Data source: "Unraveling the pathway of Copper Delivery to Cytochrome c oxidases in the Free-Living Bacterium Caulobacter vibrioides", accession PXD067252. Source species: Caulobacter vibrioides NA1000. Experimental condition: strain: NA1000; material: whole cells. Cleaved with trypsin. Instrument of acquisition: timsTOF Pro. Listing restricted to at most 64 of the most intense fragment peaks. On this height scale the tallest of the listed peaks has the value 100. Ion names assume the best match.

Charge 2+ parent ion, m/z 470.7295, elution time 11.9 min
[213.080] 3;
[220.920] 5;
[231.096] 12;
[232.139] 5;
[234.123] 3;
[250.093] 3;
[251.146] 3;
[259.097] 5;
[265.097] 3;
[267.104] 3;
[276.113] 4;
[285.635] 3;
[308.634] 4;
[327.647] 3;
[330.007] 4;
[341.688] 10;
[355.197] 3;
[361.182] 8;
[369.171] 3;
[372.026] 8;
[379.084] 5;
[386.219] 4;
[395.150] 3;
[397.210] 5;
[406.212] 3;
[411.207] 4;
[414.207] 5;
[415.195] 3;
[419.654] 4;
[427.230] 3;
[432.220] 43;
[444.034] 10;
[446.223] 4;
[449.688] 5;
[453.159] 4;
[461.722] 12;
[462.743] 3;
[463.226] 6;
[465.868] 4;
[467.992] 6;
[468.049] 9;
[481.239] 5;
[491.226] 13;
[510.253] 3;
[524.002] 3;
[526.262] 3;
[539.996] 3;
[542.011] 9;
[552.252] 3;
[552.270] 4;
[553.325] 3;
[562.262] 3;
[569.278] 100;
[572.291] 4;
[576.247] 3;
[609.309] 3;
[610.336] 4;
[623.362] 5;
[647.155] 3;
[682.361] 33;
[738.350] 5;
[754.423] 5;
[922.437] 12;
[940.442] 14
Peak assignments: {"569.278": "y5", "432.220": "y4", "682.361": "y6", "940.442": "prec", "491.226": "b4-18", "461.722": "prec-18^2", "231.096": "a2", "341.688": "y6^2", "361.182": "y3", "259.097": "b2", "414.207": "y4-18", "232.139": "y2", "562.262": "b5-18", "552.252": "y5-17", "406.212": "y7^2", "415.195": "y4-17"}
Peptide call: EEIHAEGR
Certainty: almost certain
PTMs: none | Molecular formula: C38H61N13O15 | Calculated monoisotopic mass: 939.4410 Da | Bonds covered: 6 of 7 | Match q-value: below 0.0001 | Protein: DUF1697 domain-containing protein (CCNA_02193, A0A0H3C982) | Species: Caulobacter vibrioides | Residues whose order the peaks leave open: G7-R8